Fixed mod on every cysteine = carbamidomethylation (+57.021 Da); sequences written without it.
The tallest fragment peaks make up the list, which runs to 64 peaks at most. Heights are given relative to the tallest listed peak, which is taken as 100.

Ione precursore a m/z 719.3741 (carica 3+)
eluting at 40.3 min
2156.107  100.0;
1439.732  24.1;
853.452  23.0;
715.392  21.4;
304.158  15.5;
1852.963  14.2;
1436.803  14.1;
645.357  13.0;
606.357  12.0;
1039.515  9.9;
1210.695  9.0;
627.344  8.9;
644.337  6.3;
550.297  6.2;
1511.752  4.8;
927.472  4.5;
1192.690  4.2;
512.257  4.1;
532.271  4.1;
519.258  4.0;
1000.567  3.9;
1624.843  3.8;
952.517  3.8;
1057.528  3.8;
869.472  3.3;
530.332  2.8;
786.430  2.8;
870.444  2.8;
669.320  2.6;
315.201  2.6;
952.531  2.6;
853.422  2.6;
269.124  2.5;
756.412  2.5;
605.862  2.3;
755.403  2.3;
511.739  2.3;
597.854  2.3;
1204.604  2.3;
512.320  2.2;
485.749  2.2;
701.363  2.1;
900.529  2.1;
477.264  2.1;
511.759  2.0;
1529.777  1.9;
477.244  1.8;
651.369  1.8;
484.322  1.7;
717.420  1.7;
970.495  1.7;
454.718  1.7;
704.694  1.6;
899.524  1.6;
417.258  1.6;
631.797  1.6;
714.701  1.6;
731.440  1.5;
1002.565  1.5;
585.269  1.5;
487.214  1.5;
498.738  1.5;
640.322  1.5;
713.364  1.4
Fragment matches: 304.158 [y2 +ER] | 532.271 [y4 +LD] | 645.357 [y5 +L] | 853.452 [y7 +HA] | 952.517 [y8 +V] | 550.297 [y9²⁺ +F] | 644.337 [y11²⁺ +TS] | 701.363 [y12²⁺ +N] | 1529.777 [y14 +GA] | 512.320 [b4] | 627.344 [b5 +N[Deamidated]] | 755.403 [b7 +GA] | 970.495 [b9 +NT] | 485.749 [b9²⁺] | 1057.528 [b10 +S] | 1204.604 [b11 +F] | 1511.752 [b14 +VHA] | 1624.843 [b15 +L] | 869.472 [b16²⁺ +L] | 1852.963 [b17 +D] | 477.244 [b9-NH3²⁺] | 1039.515 [b10-H2O] | 484.322 [a4] | 713.364 [prec-H2O³⁺] | 2156.107 [prec]
Match: RLLEN[Deamidated]GANTSFVHALLDER (99%)
Mods: deamidation on N5; Explained intensity: 60%; Bond coverage: 12 of 18; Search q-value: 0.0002; Protein match: Bifunctional protein PutA (putA, A0A0H3C5Q1); Organism: Caulobacter vibrioides; Residues whose order the peaks leave open: R1-E4, G6-A7, H13-A14, E18-R19

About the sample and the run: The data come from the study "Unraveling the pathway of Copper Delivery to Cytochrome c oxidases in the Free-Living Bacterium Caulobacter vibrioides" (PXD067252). The origin of the sample is Caulobacter vibrioides NA1000. Conditions of this sample: strain: NA1000; material: whole cells. Digested with trypsin. Instrument: timsTOF Pro.